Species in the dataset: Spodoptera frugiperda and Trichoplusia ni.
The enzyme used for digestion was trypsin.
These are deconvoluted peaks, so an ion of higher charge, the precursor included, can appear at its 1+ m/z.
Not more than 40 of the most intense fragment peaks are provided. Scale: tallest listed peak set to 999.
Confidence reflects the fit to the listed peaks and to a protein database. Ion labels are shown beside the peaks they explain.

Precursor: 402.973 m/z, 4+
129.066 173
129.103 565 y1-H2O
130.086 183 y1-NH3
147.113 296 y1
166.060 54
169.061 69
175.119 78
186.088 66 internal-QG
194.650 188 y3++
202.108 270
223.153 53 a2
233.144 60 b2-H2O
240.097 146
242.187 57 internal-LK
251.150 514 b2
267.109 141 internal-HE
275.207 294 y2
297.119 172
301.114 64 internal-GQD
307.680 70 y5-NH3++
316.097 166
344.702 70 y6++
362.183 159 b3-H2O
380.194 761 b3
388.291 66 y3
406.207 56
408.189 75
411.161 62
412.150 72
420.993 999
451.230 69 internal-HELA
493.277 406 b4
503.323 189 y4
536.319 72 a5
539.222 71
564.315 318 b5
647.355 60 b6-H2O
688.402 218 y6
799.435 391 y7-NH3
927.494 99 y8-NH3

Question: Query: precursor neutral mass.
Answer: 1607.863 Da, calculated as (m/z − 1.00728) × 4.

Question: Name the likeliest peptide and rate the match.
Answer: LHELATQQGQDLKK
Est. probability: 0.99

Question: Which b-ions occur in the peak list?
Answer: b2, b3, b4 and b5.

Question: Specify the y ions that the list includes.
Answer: y1, y2, y3, y4 and y6.